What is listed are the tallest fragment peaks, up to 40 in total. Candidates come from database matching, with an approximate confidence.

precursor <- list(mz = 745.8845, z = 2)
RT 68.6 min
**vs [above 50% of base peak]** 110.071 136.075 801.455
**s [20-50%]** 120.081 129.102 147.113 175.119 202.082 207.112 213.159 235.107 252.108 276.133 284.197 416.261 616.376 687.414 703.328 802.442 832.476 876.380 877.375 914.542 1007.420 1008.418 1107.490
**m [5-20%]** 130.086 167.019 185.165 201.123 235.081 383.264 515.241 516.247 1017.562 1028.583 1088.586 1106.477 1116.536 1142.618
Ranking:
  AYNNNINASIGALR (firm)
Precursor error: -6.2 ppm; Share of listed intensity explained: 31%; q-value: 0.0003; Source protein: Outer membrane protein TolC (tolC, Q9K2Y1); Neutral mass: 1489.754 Da; Residues whose order the peaks leave open: A1-Y2, S9-I10, G11-L13
Interpreted peaks: y8 801.455, imm(Y) 136.075, y9 914.542, a2 207.112, y6 616.376, b2 235.107, y1 175.119, y7 687.414, y4 416.261, y10 1028.583, y11 1142.618

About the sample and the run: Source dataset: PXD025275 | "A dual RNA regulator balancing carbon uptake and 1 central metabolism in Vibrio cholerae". The sample under study is from Vibrio cholerae O1 biovar El Tor str. N16961. Digestion: trypsin. Note that the data were acquired on Q Exactive Plus with HCD fragmentation.